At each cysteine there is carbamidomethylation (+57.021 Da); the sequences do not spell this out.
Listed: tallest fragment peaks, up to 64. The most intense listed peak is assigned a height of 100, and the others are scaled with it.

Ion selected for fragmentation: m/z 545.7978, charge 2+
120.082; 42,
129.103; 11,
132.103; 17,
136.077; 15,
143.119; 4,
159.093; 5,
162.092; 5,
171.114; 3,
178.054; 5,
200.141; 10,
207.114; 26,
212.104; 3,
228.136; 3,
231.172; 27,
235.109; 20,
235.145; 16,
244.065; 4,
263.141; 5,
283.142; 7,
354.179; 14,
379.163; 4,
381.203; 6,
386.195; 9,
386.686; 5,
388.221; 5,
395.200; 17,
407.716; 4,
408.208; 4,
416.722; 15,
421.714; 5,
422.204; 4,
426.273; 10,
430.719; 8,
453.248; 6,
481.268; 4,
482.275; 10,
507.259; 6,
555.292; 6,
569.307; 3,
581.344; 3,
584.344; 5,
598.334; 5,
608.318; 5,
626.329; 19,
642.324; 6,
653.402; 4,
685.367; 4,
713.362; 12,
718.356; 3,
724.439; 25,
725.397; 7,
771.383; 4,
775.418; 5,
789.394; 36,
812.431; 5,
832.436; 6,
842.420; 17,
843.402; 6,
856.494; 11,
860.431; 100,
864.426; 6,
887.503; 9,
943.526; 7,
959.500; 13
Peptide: FSGSKPNAAVL (prob. 99%)
Chemical formula: C49H79N13O15; Calculated mass: 1089.5819 Da; Error: -0.7 ppm; Intensity explained: 62%; Bonds covered: 8 of 10; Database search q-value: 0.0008; Source protein: Formate--tetrahydrofolate ligase (ftsH, Q1PUK7); Protein positions: 339-349; Measured neutral mass: 1089.581 Da
Identified fragments: 860.431: b9 | 120.082: imm. F | 789.394: b8 | 231.172: y2 | 207.114: a2 | 235.109: b2 | 395.200: b8++ | 132.103: y1 | 842.420: b9-H2O | 354.179: internal PNAA | 959.500: b10 | 856.494: y9 | 386.195: b8-H2O++ | 430.719: b9++ | 283.142: internal PNA | 943.526: y10 | 507.259: b5 | 453.248: internal PNAAV | 843.402: b9-NH3 | 832.436: a9 | 386.686: b8-NH3++ | 421.714: b9-H2O++ | 584.344: y6 | 422.204: b9-NH3++ | 143.119: internal AV-CO | 379.163: b4 | 771.383: b8-H2O | 718.356: b7 | 212.104: internal PN | 171.114: internal AV

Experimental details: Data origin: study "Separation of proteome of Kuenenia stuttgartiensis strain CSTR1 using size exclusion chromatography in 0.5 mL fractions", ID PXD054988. The sample originates from Candidatus Kuenenia stuttgartensis. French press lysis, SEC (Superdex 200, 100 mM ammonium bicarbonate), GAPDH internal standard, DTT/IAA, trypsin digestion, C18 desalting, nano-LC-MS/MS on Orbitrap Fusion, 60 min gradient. Sample conditions: run type: fraction series; strain: CSTR1; material: cell extract; extract: size exclusion fraction F4 (0.5 mL); fraction: F4. Peptides were produced with trypsin as the protease. Mass spectrometer: Orbitrap Fusion. Fragmentation method: HCD.